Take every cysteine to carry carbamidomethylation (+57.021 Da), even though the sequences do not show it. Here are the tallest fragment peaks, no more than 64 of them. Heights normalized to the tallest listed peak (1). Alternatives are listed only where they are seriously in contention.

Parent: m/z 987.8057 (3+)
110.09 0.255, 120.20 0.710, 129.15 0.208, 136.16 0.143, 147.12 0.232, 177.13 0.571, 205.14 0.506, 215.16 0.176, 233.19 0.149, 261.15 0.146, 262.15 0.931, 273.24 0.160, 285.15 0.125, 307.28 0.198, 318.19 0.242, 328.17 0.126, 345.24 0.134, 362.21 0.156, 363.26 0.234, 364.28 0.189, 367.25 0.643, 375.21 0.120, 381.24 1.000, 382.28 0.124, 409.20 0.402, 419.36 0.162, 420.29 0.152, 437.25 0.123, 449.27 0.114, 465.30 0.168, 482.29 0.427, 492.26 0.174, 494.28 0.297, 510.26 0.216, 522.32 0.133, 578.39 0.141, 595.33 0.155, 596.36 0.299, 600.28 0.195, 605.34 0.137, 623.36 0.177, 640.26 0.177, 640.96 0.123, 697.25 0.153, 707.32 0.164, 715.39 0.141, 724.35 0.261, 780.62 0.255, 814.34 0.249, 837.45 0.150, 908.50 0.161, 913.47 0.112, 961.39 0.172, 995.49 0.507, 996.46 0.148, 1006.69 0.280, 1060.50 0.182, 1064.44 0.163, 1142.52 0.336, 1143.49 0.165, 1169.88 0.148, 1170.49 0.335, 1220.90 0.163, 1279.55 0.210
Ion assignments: 147.12 (y1), 367.25 (y3), 482.29 (y4), 596.36 (y5), 724.35 (y6), 837.45 (y7), 419.36 (y7^2+), 908.50 (y8), 995.49 (y9), 1142.52 (y10), 1279.55 (y11), 1006.69 (y18^2+), 1170.49 (y21^2+), 780.62 (y21^3+), 1220.90 (y22^2+), 814.34 (y22^3+), 205.14 (b2), 262.15 (b3), 409.20 (b4), 522.32 (b5), 623.36 (b6), 129.15 (y1-H2O), 707.32 (y6-NH3), 605.34 (b6-H2O), 177.13 (a2), 381.24 (a4), 494.28 (a5), 595.33 (a6), 110.09 (imm(H)), 120.20 (imm(F)), 136.16 (imm(Y)), 996.46 (y9 M+1), 1143.49 (y10 M+1)
Suggested sequence: GFGFITPDDGSKDVFVHFSAIQNDGYK
Match probability: 0.99
Mods: none
Molecular formula: C136H193N33O42
Theoretical neutral mass: 2960.3981 Da
Precursor mass error: -1.0 ppm
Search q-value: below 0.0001
Order not shown by the fragments: G1-F2, P7-D9, G10-V16, G25-Y26

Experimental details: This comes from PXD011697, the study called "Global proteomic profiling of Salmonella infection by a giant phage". Material from Salmonella phage SPN3US was analysed. The sample: material: cells; medium: M9CA medium with glucose. Peptides were produced with trypsin as the protease. Analysis was carried out on Orbitrap Fusion Lumos. Fragments were measured at unit resolution, so match them within 0.5 m/z.